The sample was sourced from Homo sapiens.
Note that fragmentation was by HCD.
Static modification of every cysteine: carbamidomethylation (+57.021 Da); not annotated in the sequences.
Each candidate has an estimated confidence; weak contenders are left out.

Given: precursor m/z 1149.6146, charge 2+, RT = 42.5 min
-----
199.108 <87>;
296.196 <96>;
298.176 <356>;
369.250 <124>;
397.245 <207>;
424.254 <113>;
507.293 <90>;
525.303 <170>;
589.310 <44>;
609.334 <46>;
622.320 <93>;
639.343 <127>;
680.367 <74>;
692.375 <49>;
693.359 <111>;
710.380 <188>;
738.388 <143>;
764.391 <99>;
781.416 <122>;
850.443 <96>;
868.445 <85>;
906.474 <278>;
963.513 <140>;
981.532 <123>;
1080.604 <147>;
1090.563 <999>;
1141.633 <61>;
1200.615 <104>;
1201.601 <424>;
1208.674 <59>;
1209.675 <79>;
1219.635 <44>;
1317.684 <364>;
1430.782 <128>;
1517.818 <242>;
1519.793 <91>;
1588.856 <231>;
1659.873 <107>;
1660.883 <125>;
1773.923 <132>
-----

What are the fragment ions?
1090.563 = y11; 1201.601 = y12-NH3; 1317.684 = y13; 298.176 = b3; 906.474 = y9; 1517.818 = y15; 1588.856 = y16; 397.245 = b4; 710.380 = b7; 525.303 = b5; 1080.604 = b11; 738.388 = y7; 963.513 = b10-H2O; 1773.923 = y18; 1430.782 = y14; 639.343 = b6; 1660.883 = y17 iso1; 369.250 = a4; 981.532 = b10; 781.416 = b8; 424.254 = int. PVVQ; 693.359 = b7-NH3; 1659.873 = y17; 1200.615 = y12-H2O; 764.391 = b8-NH3; 850.443 = b9-H2O; 296.196 = int. PVV; 622.320 = b6-NH3; 507.293 = b5-H2O; 199.108 = b2; 868.445 = b9; 1209.675 = b12 iso1; 1208.674 = b12; 692.375 = b7-H2O; 609.334 = int. PVVQNA; 589.310 = int. PSPAHV

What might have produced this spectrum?
TPVVQNAASIVQPSPAHVGQQGL, confident, 99%

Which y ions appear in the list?
y7, y9, y11, y13, y14, y15, y16, y17 and y18.